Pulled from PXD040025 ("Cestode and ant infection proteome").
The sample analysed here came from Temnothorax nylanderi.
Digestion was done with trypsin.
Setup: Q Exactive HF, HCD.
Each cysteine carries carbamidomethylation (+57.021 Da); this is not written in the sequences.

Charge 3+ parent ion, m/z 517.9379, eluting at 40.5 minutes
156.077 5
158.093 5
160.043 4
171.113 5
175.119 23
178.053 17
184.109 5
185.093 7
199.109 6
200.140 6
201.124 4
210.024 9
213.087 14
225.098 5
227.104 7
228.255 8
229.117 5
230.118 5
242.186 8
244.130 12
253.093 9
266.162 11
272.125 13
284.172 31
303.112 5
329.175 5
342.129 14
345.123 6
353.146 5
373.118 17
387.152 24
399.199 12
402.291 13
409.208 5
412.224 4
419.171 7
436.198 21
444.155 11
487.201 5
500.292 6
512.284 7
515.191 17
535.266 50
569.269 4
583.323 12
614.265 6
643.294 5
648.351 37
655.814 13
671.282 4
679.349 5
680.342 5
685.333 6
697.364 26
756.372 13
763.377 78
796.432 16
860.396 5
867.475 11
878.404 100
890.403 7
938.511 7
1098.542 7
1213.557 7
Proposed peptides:
  LKPDCAAVNAIDHK: 99%
Theoretical neutral mass: 1550.7875 Da
Mass error: +2.8 ppm
Share of listed intensity explained: 30%
Bonds covered: 11 of 13
Measured neutral mass: 1550.792 Da
Labelled peaks:
b2+	242.186
y2-H2O+	266.162
y2+	284.172
internal CAA	303.112
internal PDC	373.118
y3+	399.199
internal PDCA	444.155
y4+	512.284
internal PDCAA	515.191
y5+	583.323
internal PDCAAV	614.265
y12++	655.814
y6-H2O+	679.349
y6-NH3+	680.342
b6+	685.333
y6+	697.364
b7+	756.372
y7+	796.432
y8+	867.475
y9+	938.511
y10+	1098.542
y11+	1213.557